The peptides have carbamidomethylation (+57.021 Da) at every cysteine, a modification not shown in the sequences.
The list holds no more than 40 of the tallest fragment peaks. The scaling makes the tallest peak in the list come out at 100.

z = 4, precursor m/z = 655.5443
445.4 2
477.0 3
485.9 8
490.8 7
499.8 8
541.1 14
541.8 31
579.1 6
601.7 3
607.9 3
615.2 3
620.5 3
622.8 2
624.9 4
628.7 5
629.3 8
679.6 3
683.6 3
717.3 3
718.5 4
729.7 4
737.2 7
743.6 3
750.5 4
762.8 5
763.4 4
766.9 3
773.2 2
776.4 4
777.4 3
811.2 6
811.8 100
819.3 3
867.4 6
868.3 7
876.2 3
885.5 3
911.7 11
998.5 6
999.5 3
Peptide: GGHWSCISLPCSGSCSIDGGFHIK
P(correct): 0.90
PTMs: only the fixed ones
Precursor mass error: +0.6 ppm
Explained intensity: 44%
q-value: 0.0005
Protein: Mucin-5B (MUC5B, Q98UI9)
Stretches of unproven order: G1-I7, S8-L9, P10-K24
Matched peaks: 811.8 [y15^2], 541.1 [y15^3], 911.7 [y17^2], 998.5 [b9], 999.5 [b9 iso1]

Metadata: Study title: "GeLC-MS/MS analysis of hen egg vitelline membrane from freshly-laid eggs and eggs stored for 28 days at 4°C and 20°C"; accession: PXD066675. Biological source: Gallus gallus. The study asks how the proteome of the hen egg vitelline membrane changes during 28 days of egg storage at 4 °C and at 20 °C. Membranes from freshly laid eggs and from stored eggs were pooled (six pools of four eggs per condition) and analysed by label-free GeLC-MS/MS in technical triplicate. Sample details: strain: Lohmann Tradition laying hens; material: egg vitelline membrane; time: 28 days storage; treatment: storage at 4 °C. Digestion protease: trypsin. Mass spectrometer used: LTQ Orbitrap Velos. The fragment scans are low resolution (about ±0.5 m/z).